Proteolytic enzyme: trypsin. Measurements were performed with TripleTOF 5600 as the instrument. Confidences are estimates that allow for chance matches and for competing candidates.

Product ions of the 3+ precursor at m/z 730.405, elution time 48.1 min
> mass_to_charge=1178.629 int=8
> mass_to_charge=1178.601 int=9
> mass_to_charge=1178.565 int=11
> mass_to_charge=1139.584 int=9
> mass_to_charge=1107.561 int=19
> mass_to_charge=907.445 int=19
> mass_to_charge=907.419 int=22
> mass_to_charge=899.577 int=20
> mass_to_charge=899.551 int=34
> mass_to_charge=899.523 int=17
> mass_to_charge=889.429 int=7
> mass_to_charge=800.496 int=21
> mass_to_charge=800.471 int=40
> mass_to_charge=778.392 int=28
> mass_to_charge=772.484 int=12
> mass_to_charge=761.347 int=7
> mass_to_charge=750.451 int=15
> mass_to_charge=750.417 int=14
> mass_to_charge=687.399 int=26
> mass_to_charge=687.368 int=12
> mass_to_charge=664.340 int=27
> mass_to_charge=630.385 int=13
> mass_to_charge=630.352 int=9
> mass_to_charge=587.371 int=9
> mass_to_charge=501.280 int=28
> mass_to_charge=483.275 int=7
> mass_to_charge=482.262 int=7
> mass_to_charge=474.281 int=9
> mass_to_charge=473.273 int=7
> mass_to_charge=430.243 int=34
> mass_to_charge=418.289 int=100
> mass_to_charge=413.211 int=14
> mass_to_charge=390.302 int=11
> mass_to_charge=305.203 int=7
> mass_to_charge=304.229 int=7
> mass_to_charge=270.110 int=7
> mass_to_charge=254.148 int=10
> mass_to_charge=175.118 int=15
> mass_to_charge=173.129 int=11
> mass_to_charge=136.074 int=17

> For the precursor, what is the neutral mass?
With 1.00728 as the proton mass, (m/z − 1.00728) × 3 = 2188.193 Da.

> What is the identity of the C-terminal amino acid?
R, that is, arginine.

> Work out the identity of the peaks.
175.118 y1, 430.243 y4, 501.280 y5, 664.340 y6, 778.392 y7, 907.419 y8, 1107.561 y10, 1178.565 y11, 418.289 b1, 413.211 y4-17, 483.275 y5-18, 761.347 y7-17, 889.429 y8-18, 687.368 y13-17^2+, 390.302 a1, 136.074 imm(Y)

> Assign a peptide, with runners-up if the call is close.
(itraq8)-LPNGLVIASLENYAPASR, probability 99%

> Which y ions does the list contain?
y1, y4, y5, y6, y7, y8, y10 and y11.